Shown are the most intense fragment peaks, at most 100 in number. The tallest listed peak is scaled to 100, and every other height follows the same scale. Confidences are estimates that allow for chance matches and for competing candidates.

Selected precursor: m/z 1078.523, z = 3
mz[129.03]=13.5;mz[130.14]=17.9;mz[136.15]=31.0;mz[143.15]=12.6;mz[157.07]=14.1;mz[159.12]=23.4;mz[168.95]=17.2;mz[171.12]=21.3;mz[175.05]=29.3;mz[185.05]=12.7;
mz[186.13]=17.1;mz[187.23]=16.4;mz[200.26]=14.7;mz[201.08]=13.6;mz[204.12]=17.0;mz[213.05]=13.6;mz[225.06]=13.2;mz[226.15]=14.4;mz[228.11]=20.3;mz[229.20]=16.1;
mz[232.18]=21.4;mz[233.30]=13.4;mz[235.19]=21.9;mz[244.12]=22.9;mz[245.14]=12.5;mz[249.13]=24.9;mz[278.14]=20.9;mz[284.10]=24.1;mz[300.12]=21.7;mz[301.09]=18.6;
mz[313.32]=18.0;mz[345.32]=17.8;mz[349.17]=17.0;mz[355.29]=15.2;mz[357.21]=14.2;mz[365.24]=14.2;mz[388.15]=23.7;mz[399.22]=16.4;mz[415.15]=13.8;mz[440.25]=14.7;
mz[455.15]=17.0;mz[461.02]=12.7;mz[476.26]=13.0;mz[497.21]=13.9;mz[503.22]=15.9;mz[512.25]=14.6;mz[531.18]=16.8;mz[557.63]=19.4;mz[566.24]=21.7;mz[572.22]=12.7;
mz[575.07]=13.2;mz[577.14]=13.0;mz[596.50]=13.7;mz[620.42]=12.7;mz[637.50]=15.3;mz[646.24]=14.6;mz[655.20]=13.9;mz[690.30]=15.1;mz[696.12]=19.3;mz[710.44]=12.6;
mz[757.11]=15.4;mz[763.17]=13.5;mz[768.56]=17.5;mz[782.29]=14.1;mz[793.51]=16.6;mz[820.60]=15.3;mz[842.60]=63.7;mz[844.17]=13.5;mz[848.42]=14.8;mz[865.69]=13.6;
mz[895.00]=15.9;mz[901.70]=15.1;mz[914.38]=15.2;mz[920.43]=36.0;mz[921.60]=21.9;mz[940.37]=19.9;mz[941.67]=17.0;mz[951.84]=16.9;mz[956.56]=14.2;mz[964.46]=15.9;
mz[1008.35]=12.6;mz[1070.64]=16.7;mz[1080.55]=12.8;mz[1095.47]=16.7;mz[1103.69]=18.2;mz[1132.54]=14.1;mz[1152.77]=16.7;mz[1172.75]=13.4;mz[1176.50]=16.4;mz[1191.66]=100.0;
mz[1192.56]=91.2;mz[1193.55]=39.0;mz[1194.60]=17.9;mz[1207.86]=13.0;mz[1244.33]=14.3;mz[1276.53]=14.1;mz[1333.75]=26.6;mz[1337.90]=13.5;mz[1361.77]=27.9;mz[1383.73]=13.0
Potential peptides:
#1 VAEFLENHPDVSSVNYAGLPSSPWYELGR	very high
Mods: none | Elemental formula: C147H213N37O46 | Matched intensity: 29% | Bonds covered: 14 of 28 | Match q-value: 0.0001 | From protein: O-acetylhomoserine sulfhydrylase (MSMEG_1652, A0QSZ1) | Taxon: Mycolicibacterium smegmatis | Residues the ladder does not order: V1-A2, F4-L5, E6-H8, P9-V14, N15-Y16, G18-L19, P23-W24, Y25-E26
Labelled peaks: 1191.66: y(10) | 1192.56: y(10) 13C | 920.43: y(7) | 136.15: imm(Y) | 175.05: y(1) | 1361.77: y(12) | 159.12: imm(W) | 921.60: y(7) 13C | 300.12: b(3) | 232.18: y(2) | 171.12: b(2) | 940.37: b(8) | 345.32: y(3) | 1070.64: b(20) 2+ | 637.50: y(5) | 901.70: b(16) 2+ | 157.07: y(1)-H2O | 763.17: b(14) 2+ | 1337.90: y(24) 2+ | 143.15: a(2)

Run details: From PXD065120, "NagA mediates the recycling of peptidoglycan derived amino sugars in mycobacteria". The origin of the sample is Mycolicibacterium smegmatis. Sample details: material: whole cells; medium: Middlebrook 7H9; time: mid-exponential phase (OD600 0.8); genotype: nagA deletion mutant. Protease for the digest: trypsin. The instrument was Orbitrap Fusion. Fragment masses are of low resolution, good to about 0.5 m/z.